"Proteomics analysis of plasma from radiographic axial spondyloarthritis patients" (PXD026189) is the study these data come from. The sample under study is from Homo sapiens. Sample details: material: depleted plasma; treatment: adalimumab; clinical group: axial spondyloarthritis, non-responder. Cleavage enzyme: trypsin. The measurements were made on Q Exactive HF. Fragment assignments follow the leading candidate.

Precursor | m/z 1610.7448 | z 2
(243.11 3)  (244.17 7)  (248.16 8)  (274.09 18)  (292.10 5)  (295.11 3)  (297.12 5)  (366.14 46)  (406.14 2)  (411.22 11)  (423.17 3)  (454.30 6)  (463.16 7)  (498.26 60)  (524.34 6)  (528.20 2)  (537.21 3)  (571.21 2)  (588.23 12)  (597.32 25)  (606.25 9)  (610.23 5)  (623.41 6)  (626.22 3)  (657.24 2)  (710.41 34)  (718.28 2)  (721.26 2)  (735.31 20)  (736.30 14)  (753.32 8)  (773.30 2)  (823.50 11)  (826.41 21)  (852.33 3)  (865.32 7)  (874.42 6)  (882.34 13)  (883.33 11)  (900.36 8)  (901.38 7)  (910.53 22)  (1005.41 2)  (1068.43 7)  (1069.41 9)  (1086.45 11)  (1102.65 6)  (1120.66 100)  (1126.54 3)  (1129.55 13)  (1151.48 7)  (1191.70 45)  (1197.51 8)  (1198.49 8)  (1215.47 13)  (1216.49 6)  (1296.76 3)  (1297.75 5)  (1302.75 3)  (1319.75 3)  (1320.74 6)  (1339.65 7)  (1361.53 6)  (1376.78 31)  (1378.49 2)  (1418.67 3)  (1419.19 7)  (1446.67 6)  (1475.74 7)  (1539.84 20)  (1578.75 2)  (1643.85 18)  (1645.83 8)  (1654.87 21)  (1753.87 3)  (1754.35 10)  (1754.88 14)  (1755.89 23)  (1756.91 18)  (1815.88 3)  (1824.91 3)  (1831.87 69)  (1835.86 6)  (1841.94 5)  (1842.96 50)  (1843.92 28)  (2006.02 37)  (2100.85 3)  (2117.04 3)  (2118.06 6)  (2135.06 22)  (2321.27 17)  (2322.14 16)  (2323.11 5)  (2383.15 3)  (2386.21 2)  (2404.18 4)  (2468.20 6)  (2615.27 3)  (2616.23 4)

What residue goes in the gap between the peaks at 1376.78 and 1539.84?
A difference of 163.06 is observed; it matches tyrosine (Y), residue mass 163.06.

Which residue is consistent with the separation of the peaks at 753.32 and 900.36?
Between the peaks lies a gap of 147.04, matching methionine (M) with oxidation, for which the residue mass is 147.04.

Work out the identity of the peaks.
y10+: 1120.66
y4+: 498.26
y17+: 1842.96
y11+: 1191.70
y18+: 2006.02
y6+: 710.41
y13+: 1376.78
y5+: 597.32
y8+: 910.53
y19+: 2135.06
y15+: 1654.87
y14+: 1539.84
b6-H2O+: 735.31
b6-NH3+: 736.30
b9+: 1215.47
b7-H2O+: 882.34
y3+: 411.22
y7+: 823.50
b8+: 1086.45
b7-NH3+: 883.33
b8-NH3+: 1069.41
b5+: 606.25
y2+: 248.16
b7+: 900.36
b6+: 753.32
int M[Oxidation]WE: 463.16
b8-H2O+: 1068.43
b9-CH4SO+: 1151.48
y21+: 2468.20
int PLSLLV: 623.41
b10-NH3+: 1361.53
int PLSLL: 524.34
y10-H2O+: 1102.65
y19-NH3+: 2118.06
int FM[Oxidation]WE: 610.23
y21-CH4SO+: 2404.18
y19-H2O+: 2117.04
y12+: 1319.75
b17+: 2100.85
int NQFM[Oxidation]: 537.21
int FM[Oxidation]: 295.11
y22+: 2615.27
int NQ: 243.11
int QFM[Oxidation]: 423.17
y12-NH3+: 1302.75
precursor-CH4SO++: 1578.75

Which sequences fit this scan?
EYANQFM[Oxidation]WEYSTN[Deamidated]YGQAPLSLLVSYTK (prob. 99%)

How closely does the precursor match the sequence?
From the calculated m/z, 1610.7446, an error of +0.1 ppm follows.

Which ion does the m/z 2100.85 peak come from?
The peak at m/z 2100.85 is the ion b17+, which here means the first 17 residues (EYANQFMWEYSTNYGQA), charge 1+.

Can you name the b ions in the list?
b5, b6, b7, b8, b9 and b17.

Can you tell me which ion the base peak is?
Peak m/z 1120.66 -> y10+: the last 10 residues (PLSLLVSYTK), charge 1+.